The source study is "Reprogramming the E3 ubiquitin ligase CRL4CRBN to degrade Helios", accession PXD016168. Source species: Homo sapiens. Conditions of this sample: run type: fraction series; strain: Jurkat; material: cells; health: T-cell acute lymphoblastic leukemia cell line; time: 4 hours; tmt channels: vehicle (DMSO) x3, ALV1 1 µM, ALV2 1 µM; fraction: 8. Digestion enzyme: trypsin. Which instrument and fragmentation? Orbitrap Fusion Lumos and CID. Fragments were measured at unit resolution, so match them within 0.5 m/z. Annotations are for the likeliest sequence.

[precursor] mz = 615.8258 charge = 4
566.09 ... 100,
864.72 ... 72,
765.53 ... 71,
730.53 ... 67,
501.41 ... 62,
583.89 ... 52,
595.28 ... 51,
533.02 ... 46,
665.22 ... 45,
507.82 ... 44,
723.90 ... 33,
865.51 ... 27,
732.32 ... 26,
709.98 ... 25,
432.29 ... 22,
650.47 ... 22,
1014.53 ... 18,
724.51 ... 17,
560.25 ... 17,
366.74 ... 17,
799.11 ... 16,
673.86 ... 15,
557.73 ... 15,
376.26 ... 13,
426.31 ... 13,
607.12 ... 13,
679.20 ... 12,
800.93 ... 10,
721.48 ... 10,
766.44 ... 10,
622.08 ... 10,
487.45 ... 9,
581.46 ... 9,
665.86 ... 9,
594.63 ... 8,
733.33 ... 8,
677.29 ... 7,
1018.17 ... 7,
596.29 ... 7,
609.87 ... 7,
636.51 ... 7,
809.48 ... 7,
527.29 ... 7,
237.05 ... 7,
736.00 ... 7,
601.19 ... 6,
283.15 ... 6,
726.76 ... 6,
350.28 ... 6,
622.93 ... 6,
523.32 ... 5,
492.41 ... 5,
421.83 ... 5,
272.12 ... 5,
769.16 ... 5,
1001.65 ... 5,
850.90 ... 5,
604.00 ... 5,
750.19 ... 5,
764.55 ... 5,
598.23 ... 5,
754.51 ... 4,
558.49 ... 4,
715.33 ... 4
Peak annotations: 272.12 y2 +PR, 432.29 y3 +C(cam), 595.28 y4 +Y, 732.32 y5 +H, 366.74 y5^2, 1014.53 y8 +PGQ, 507.82 y8^2, 581.46 y9^2 +F, 609.87 y10^2 +G, 673.86 y11^2 +Q, 730.53 y12^2 +I, 487.45 y12^3, 799.11 y13^2 +H, 533.02 y13^3, 566.09 y14^3 +V, 1018.17 y17^2 +PLE, 679.20 y17^3, 426.31 b2 +(tmt)-PV, 523.32 b3 +P, 636.51 b4 +L, 765.53 b5 +E, 1001.65 b7 +VH, 501.41 b7^2, 622.08 b9^2 +IQ, 650.47 b10^2 +G, 723.90 b11^2 +F, 800.93 b13^2 +PG, 864.72 b6 or b14^2, 596.29 y4 iso1, 733.33 y5 iso1, 766.44 b5 iso1
Putative IDs:
1. (tmt)-PVPLEVHIQGFPGQHYC(cam)PR (confidence 0.99)
Chemical formula: C110[13C]4H171N30[15N]O28S
Precursor error: +0.2 ppm
Matched intensity: 69%
Bonds covered: 15 of 18
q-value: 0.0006
Protein: Activating signal cointegrator 1 complex subunit 3 (ASCC3, Q8N3C0)
Location: 1519-1537
Organism: Homo sapiens